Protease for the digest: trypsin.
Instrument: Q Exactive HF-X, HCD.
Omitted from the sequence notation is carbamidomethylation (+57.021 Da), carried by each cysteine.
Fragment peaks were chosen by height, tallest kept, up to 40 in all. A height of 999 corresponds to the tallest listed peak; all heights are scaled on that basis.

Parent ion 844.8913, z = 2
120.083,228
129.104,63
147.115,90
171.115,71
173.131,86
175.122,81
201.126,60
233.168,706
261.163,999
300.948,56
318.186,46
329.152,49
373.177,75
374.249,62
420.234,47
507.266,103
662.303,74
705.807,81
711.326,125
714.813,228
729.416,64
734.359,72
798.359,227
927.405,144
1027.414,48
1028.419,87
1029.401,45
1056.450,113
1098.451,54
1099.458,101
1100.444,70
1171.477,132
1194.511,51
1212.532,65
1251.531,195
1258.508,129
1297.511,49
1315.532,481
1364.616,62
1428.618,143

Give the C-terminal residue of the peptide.
Lysine (K)

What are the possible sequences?
LFIGSDEESGM[Oxidation]SCLK
Estimated confidence: secure, 99%

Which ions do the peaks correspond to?
147.115 [y1+], 420.234 [y3+], 507.266 [y4+], 711.326 [y6+], 798.359 [y7+], 927.405 [y8+], 1056.450 [y9+], 1171.477 [y10+], 1258.508 [y11+], 1315.532 [y12+], 1428.618 [y13+], 714.813 [y13++], 261.163 [b2+], 374.249 [b3+], 129.104 [y1-H2O+], 734.359 [y7-CH4SO+], 1194.511 [y11-CH4SO+], 1297.511 [y12-H2O+], 1364.616 [y13-CH4SO+], 705.807 [y13-H2O++], 1251.531 [b12-H2O+], 233.168 [a2+], 171.115 [IG internal], 318.186 [FIG internal], 373.177 [IGSD internal], 120.083 [imm F]